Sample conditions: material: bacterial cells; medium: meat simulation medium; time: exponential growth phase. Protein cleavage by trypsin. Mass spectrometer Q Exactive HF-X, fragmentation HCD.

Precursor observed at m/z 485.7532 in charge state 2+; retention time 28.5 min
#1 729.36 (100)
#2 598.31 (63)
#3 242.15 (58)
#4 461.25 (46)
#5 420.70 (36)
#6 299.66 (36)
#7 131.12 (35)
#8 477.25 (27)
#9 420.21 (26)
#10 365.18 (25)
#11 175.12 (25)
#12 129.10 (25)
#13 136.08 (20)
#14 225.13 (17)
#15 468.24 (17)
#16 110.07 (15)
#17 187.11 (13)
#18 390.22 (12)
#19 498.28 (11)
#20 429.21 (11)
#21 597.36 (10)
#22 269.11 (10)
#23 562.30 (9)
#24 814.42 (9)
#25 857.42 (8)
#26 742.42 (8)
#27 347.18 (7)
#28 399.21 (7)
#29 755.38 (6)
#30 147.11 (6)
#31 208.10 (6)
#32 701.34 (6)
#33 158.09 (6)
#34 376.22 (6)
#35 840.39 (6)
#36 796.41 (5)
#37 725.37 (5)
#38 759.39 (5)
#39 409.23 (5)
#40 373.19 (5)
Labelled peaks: 175.12 [y1], 390.22 [y3], 461.25 [y4], 598.31 [y5], 299.66 [y5++], 729.36 [y6], 365.18 [y6++], 857.42 [y7], 429.21 [y7++], 242.15 [b2], 373.19 [b3], 158.09 [y1-NH3], 840.39 [y7-NH3], 420.21 [y7-H2O++], 420.70 [y7-NH3++], 225.13 [b2-NH3], 269.11 [internal MH], 110.07 [imm(H)]
Putative IDs:
#1 LQMHANTR [confident, 99%]
Mods: none
Elemental formula: C39H67N15O12S
Mass error: +10.7 ppm
Matched intensity: 67%
Bond coverage: 6 of 7
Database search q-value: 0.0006
Peptide ends: one end was not made by the enzyme